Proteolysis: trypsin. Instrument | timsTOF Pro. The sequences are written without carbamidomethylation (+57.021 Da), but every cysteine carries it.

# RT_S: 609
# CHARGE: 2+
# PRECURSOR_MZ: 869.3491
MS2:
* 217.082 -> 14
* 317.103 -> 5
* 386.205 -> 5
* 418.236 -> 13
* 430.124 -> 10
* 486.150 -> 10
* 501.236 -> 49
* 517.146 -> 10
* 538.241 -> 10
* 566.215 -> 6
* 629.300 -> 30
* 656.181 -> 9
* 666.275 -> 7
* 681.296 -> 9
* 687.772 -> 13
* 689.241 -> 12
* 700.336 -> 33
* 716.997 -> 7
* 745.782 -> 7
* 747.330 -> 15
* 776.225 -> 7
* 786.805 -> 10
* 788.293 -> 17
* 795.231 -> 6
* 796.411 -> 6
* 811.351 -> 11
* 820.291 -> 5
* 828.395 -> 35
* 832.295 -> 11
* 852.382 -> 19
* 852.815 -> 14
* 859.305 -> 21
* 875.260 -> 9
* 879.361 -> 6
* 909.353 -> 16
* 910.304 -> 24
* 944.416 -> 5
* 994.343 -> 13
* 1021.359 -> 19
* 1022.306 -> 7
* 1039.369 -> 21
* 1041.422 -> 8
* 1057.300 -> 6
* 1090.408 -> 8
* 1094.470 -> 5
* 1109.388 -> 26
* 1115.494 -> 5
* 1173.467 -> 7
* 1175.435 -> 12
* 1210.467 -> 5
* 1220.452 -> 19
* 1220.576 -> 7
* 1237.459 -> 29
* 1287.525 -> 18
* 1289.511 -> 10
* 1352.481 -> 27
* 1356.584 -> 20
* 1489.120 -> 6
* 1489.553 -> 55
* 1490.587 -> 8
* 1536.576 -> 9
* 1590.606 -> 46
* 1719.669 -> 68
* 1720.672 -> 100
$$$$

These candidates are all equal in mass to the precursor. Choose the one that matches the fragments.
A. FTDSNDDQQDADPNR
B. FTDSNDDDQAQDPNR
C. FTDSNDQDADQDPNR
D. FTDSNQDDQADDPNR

FTDSNDDDQAQDPNR, choice B. Counting the matched b and y ions gives 8 for A, 13 for B, 10 for C and 8 for D.

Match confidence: 0.99
Fragment annotation:
501.236: y4
629.300: y5
700.336: y6
828.395: y7
1173.467: y10
1287.525: y11
687.772: y12 2+
1489.553: y13
1590.606: y14
910.304: b8
1109.388: b10
1237.459: b11
1352.481: b12
1041.422: y9-NH3
786.805: y14-H2O 2+
1220.452: b11-NH3
217.082: int(TD)